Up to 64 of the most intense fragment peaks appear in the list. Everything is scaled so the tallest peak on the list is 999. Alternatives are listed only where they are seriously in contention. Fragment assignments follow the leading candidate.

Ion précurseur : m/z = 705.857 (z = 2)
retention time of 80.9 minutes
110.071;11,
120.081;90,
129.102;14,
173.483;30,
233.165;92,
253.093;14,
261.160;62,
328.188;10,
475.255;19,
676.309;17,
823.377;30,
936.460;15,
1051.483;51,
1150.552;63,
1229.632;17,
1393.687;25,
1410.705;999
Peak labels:
- 110.071: imm(H)
- 120.081: imm(F)
- 233.165: a2+
- 261.160: b2+
- 328.188: LVD internal
- 475.255: b4+
- 676.309: y5+
- 823.377: y6+
- 936.460: y7+
- 1051.483: y8+
- 1150.552: y9+
- 1229.632: b10+
- 1410.705: parent+
Proposed peptides:
1) FLVDIFKDHNY (prob. 0.99)
Intensity explained: 95%; Backbone bonds with an ion: 6 of 10; Taxon: Homo sapiens; Precursor neutral mass: 1409.699 Da

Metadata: The sample analysed here came from Homo sapiens. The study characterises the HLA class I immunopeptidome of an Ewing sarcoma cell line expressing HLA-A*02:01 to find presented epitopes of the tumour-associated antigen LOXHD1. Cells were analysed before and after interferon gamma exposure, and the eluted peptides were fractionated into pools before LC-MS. Data were acquired on peptides that had not been treated with a protease. The mass spectrometer was Orbitrap Fusion.